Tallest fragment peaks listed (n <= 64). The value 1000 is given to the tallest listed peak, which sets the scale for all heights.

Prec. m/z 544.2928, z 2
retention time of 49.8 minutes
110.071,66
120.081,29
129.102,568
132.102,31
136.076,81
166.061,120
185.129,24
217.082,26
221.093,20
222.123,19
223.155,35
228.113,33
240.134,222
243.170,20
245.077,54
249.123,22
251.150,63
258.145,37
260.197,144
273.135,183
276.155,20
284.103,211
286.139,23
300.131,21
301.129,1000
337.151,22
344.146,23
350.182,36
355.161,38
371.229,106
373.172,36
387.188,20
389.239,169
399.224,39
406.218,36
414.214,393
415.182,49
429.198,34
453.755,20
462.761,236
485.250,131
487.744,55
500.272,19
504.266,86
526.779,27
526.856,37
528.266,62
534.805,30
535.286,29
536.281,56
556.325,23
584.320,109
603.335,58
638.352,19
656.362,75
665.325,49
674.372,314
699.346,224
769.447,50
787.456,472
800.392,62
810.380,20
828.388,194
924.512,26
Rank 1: YHIAVDEKL (99%)
Chemical formula: C50H78N12O15
Precursor error: +0.1 ppm
Share of listed intensity explained: 76%
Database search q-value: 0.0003
Source protein: WD repeat-containing protein 81 (WDR81, Q562E7)
Organism: Homo sapiens
Precursor neutral mass: 1086.571 Da
Annotated peaks:
132.102  y_1
260.197  y_2
389.239  y_3
504.266  y_4
603.335  y_5
674.372  y_6
787.456  y_7
924.512  y_8
462.761  y_8^2
301.129  b_2
414.214  b_3
485.250  b_4
584.320  b_5
699.346  b_6
828.388  b_7
243.170  y_2-NH3
371.229  y_3-H2O
656.362  y_6-H2O
769.447  y_7-H2O
453.755  y_8-H2O^2
810.380  b_7-H2O
273.135  a_2
556.325  a_5
800.392  a_7
535.286  prec-H2O^2
185.129  int(IA)
217.082  int(DE-CO)
223.155  int(HI-CO)
240.134  int(EK-H2O)
245.077  int(DE)
251.150  int(HI)
258.145  int(EK)
286.139  int(AVD)
344.146  int(VDE)
355.161  int(DEK-H2O)
373.172  int(DEK)
399.224  int(IAVD)
415.182  int(AVDE)
110.071  imm. H
136.076  imm. Y

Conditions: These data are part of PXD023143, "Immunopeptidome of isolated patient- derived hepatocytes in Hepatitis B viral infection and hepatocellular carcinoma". Species sampled: Homo sapiens. Experimental condition: extract: HLA-I bound peptides (immunoprecipitation). No protease digestion was performed before the peptides were measured. The instrument in this experiment was Orbitrap Fusion Lumos; ions were fragmented by HCD.